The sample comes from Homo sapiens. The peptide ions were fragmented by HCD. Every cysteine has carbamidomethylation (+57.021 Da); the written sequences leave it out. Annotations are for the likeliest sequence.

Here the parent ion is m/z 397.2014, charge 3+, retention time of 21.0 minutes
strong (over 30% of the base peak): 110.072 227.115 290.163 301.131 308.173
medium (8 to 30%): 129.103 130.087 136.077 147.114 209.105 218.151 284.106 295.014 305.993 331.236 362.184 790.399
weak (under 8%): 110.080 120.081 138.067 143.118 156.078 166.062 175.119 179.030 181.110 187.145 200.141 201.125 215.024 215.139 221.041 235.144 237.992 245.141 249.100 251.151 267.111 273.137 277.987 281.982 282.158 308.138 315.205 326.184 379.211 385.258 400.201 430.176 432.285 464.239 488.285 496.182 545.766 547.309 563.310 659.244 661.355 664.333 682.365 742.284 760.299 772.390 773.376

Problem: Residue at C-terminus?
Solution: K, lysine.

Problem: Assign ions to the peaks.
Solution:
147.114 y1
218.151 y2
331.236 y3
432.285 y4
547.309 y5
661.355 y6
790.399 y7
545.766 y9^2+
400.201 b3
129.103 y1-H2O
130.087 y1-NH3
200.141 y2-H2O
201.125 y2-NH3
772.390 y7-H2O
773.376 y7-NH3
235.144 a2
430.176 internal YHE
496.182 internal HEND
110.072 Imm-H
136.077 Imm-Y

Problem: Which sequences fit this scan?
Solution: VYHENDTIAK
Reliability: very high

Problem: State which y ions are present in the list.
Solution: y1, y2, y3, y4, y5, y6, y7 and y9.